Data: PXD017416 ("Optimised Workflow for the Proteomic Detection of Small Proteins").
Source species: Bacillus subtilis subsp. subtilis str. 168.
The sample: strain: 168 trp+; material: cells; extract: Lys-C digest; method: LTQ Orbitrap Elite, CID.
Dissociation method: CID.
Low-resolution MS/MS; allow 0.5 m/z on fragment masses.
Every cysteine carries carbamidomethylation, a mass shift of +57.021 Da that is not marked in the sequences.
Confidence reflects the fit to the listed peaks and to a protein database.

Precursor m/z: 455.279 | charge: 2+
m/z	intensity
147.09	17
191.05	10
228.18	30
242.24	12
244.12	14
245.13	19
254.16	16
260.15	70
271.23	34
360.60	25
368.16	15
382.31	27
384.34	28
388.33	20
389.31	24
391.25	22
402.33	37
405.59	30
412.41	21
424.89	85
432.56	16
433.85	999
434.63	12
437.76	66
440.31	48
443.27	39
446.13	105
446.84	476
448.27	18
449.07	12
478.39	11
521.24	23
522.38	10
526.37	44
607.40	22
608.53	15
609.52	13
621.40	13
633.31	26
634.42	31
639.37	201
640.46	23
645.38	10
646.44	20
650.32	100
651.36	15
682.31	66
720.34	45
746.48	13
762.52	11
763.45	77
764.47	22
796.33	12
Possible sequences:
1) [Carbamyl]-VKIHEIK (confidence 0.55)
2) VK[Carbamyl]IHEIK (confidence 0.35)
Protein match: Trigger factor (tig, P80698)
Location: 237-243
Taxon: Bacillus subtilis
Precursor neutral mass: 908.543 Da
Fragment ions, assuming the first:
639.37 → y5+
446.13 → precursor-H2O++
650.32 → b5+
763.45 → b6+
260.15 → y2+
526.37 → y4+
271.23 → b2+
633.31 → b5-NH3+
389.31 → y3+
521.24 → b4+
640.46 → y5+ iso1
764.47 → b6+ iso1
651.36 → b5+ iso1
522.38 → b4+ iso1